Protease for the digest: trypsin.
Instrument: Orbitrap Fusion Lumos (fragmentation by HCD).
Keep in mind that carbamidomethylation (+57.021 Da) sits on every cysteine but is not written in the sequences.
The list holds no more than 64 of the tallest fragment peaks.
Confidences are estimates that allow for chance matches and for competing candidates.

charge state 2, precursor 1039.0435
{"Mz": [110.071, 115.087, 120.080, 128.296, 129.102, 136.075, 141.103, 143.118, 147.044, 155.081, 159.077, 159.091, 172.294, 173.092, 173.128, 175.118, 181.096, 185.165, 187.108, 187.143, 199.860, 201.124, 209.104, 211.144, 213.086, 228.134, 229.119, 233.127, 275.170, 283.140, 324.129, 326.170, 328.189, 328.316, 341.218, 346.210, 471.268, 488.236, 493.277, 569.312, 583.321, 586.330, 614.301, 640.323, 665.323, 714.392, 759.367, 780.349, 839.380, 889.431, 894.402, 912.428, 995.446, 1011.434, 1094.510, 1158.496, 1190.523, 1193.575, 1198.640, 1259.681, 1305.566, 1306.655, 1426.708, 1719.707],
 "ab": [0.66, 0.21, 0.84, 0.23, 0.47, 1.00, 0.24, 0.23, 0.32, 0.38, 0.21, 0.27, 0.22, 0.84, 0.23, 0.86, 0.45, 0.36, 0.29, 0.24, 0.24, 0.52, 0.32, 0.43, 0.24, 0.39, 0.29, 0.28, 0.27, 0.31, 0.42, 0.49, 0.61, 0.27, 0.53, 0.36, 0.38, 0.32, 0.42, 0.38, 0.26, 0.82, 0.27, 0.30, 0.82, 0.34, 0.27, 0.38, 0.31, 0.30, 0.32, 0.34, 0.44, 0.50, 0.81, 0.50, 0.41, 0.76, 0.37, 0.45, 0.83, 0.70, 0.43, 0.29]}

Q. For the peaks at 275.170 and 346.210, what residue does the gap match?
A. Between the peaks lies a gap of 71.040, matching alanine (A), for which the residue mass is 71.037.

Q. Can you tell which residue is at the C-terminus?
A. K = lysine.

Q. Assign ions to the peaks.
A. 120.080 [F immonium], 129.102 [y1-H2O], 201.124 [a2], 229.119 [b2], 275.170 [y2], 328.189 [b3], 346.210 [y3], 493.277 [y4], 640.323 [b7-H2O], 665.323 [y6], 780.349 [y7], 894.402 [y8], 995.446 [y9], 1094.510 [y10], 1193.575 [y11], 1306.655 [y12]

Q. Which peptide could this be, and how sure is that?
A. LDVATTGLIVVTNDGDFAQK
Confidence in the match: secure

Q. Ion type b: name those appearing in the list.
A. b2 and b3.

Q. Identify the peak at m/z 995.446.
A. The peak at m/z 995.446 comes from y9, that is, the last 9 residues (TNDGDFAQK), charge 1+.